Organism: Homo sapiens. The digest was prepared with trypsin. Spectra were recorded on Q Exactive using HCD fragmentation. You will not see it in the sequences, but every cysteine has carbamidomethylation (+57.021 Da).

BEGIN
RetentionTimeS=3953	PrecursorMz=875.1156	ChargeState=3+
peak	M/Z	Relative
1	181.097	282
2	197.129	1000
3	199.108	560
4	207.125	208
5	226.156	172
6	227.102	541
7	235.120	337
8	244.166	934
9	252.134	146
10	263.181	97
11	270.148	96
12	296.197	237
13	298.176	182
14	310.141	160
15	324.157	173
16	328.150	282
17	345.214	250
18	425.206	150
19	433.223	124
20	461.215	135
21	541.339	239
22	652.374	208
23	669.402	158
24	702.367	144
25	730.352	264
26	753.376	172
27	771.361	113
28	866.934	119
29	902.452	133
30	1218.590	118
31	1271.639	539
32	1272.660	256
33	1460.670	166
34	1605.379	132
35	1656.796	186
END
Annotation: 244.166 -> y2 +PK, 345.214 -> y3 +T, 541.339 -> y5 +PV, 669.402 -> y6 +Q, 1271.639 -> y12, 753.376 -> y14 2+ +PH, 199.108 -> b2 +TP, 328.150 -> b3 +E, 425.206 -> b4 +P, 226.156 -> y2-H2O, 652.374 -> y6-NH3, 181.097 -> b2-H2O, 310.141 -> b3-H2O, 197.129 -> int PV, 207.125 -> int PH-CO, 227.102 -> int PE, 235.120 -> int PH, 296.197 -> int PVV, 298.176 -> int VPT, 324.157 -> int PEP, 433.223 -> int PHPT, 461.215 -> int PEPH
Suggested sequence: TPEPVVPTAPEPHPTTSTDQPVTPK, probability 90%
PTMs: none; Elemental formula: C116H183N29O40; Calculated mass: 2622.3177 Da; Mass error: +2.8 ppm; Intensity explained: 78%; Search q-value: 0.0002; Species: Homo sapiens; Measured neutral mass: 2622.325 Da; Order taken from the database: T1-P2, V5-E11, P12-H13, P14-D19, P21-V22, P24-K25